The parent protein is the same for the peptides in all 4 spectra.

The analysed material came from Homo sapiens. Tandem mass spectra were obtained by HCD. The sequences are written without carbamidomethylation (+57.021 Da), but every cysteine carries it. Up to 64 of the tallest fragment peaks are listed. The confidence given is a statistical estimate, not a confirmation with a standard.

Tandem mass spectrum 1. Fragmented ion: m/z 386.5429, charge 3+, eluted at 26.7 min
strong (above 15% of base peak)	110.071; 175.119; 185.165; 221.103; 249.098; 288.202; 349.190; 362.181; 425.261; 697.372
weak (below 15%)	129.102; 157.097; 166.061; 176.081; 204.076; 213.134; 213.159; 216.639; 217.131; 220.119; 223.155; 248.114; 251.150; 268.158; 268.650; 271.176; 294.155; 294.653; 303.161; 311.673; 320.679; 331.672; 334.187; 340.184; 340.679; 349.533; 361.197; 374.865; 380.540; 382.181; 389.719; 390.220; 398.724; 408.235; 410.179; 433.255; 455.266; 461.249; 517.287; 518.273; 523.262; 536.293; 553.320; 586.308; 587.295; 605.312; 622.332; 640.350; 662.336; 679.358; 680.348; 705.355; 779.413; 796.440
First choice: (pyro)-QHIVGSQHIR 99%
Marked peaks: 110.071 immonium H, 129.102 VG-CO internal, 157.097 VG internal, 175.119 y1, 185.165 IV-CO internal, 213.134 y3^2, 213.159 IV internal, 221.103 a2, 223.155 HI-CO internal, 249.098 b2, 251.150 HI internal, 268.650 y4-NH3^2, 271.176 y2-NH3, 288.202 y2, 311.673 y5-H2O^2, 320.679 y5^2, 334.187 a3, 340.184 y6-H2O^2, 340.679 y6-NH3^2, 349.190 y6^2, 349.533 y9^3, 362.181 b3, 380.540 prec-H2O^3, 389.719 y7-H2O^2, 398.724 y7^2, 408.235 y3-NH3, 410.179 GSQH internal, 425.261 y3, 433.255 a4, 455.266 y8^2, 461.249 b4, 518.273 b5, 536.293 y4-NH3, 553.320 y4, 587.295 b6-H2O, 640.350 y5, 679.358 y6-H2O, 680.348 y6-NH3, 697.372 y6, 779.413 y7-NH3, 796.440 y7

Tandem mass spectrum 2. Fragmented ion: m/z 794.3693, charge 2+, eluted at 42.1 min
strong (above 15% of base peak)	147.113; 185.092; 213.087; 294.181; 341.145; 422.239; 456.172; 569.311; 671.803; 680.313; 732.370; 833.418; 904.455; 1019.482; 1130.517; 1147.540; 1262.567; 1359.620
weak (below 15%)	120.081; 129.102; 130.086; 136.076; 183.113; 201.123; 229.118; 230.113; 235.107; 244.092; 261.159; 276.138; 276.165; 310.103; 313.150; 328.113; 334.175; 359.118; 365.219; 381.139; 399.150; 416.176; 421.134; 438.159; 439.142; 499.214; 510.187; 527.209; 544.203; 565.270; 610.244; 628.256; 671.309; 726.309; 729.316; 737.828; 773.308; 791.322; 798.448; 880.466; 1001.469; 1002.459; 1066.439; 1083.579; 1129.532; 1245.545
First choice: LDPDQDATYFGAFK 99%
Marked peaks: 120.081 immonium F, 129.102 y1-H2O, 130.086 y1-NH3, 136.076 immonium Y, 147.113 y1, 185.092 DP-CO internal, 201.123 a2, 213.087 DP internal, 229.118 b2, 244.092 DQ internal, 294.181 y2, 328.113 DPD internal, 341.145 PDQ internal, 359.118 DQD internal, 365.219 y3, 416.176 QDAT internal, 422.239 y4, 456.172 DPDQ internal, 527.209 PDQDA internal, 565.270 y10-H2O^2, 569.311 y5, 628.256 PDQDAT internal, 671.309 y12-H2O^2, 671.803 y12-NH3^2, 680.313 y12^2, 729.316 y13-NH3^2, 732.370 y6, 737.828 y13^2, 833.418 y7, 904.455 y8, 1001.469 y9-H2O, 1002.459 y9-NH3, 1019.482 y9, 1129.532 y10-H2O, 1130.517 y10-NH3, 1147.540 y10, 1245.545 y11-NH3, 1262.567 y11, 1359.620 y12

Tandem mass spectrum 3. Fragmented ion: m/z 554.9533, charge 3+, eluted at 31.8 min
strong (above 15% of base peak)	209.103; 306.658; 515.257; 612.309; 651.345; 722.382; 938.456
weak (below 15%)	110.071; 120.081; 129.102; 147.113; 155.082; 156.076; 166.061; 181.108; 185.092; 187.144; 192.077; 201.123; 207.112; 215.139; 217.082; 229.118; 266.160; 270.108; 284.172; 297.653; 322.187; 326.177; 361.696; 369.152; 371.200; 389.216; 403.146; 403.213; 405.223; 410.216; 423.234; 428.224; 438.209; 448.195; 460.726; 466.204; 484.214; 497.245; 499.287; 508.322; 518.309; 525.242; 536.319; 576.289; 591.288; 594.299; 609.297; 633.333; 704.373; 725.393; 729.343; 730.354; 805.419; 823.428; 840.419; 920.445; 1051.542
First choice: AHLTIN(deam)ATDIPSGSHK 99%
Marked peaks: 110.071 immonium H, 129.102 y1-H2O, 147.113 y1, 181.108 a2, 185.092 PS internal, 187.144 LT-CO internal, 201.123 IN(deam)-CO internal, 209.103 b2, 215.139 LT internal, 217.082 TD internal, 229.118 IN(deam) internal, 266.160 y2-H2O, 284.172 y2, 297.653 y6-H2O^2, 306.658 y6^2, 322.187 b3, 326.177 b6^2, 361.696 b7^2, 369.152 SGSH internal, 371.200 y3, 403.146 N(deam)ATD internal, 403.213 b8-H2O^2, 405.223 b4-H2O, 410.216 y4-H2O, 423.234 b4, 428.224 y4, 460.726 b9-H2O^2, 466.204 PSGSH internal, 497.245 y5-H2O, 508.322 a5, 515.257 y5, 518.309 b5-H2O, 536.319 b5, 594.299 y6-H2O, 612.309 y6, 633.333 b6-H2O, 651.345 b6, 704.373 b7-H2O, 722.382 b7, 725.393 y7, 805.419 b8-H2O, 823.428 b8, 840.419 y8, 920.445 b9-H2O, 938.456 b9, 1051.542 b10

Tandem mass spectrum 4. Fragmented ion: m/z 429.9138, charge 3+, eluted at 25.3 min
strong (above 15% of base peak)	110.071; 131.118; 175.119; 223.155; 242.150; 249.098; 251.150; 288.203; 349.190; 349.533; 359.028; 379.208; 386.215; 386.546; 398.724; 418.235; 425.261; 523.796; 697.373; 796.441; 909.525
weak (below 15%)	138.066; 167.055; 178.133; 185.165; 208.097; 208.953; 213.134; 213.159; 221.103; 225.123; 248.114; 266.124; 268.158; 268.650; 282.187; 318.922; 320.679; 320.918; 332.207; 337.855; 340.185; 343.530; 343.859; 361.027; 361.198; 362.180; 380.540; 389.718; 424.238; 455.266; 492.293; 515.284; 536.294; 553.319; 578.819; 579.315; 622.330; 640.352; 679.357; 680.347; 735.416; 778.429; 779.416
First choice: LQHIVGSQHIR 99%
Marked peaks: 110.071 immonium H, 175.119 y1, 185.165 IV-CO internal, 213.134 y3^2, 213.159 IV internal, 223.155 HI-CO internal, 225.123 b2-NH3, 242.150 b2, 251.150 HI internal, 266.124 QH internal, 268.650 y4-NH3^2, 288.203 y2, 320.679 y5^2, 340.185 y6-H2O^2, 349.190 y6^2, 349.533 y9^3, 361.198 b3-H2O, 362.180 b3-NH3, 379.208 b3, 389.718 y7-H2O^2, 398.724 y7^2, 424.238 prec-NH3^3, 425.261 y3, 455.266 y8^2, 492.293 b4, 515.284 y9-NH3^2, 523.796 y9^2, 536.294 y4-NH3, 553.319 y4, 578.819 y10-H2O^2, 579.315 y10-NH3^2, 640.352 y5, 679.357 y6-H2O, 680.347 y6-NH3, 697.373 y6, 735.416 b7, 778.429 y7-H2O, 779.416 y7-NH3, 796.441 y7, 909.525 y8

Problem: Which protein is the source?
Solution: Tumor necrosis factor ligand superfamily member 11 (TNFSF11, O14788).

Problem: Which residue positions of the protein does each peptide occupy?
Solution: LQHIVGSQHIR (131-141), QHIVGSQHIR (132-141), AHLTINATDIPSGSHK (166-181), LDPDQDATYFGAFK (299-312).

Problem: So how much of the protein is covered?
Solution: 41/317 residues (13%).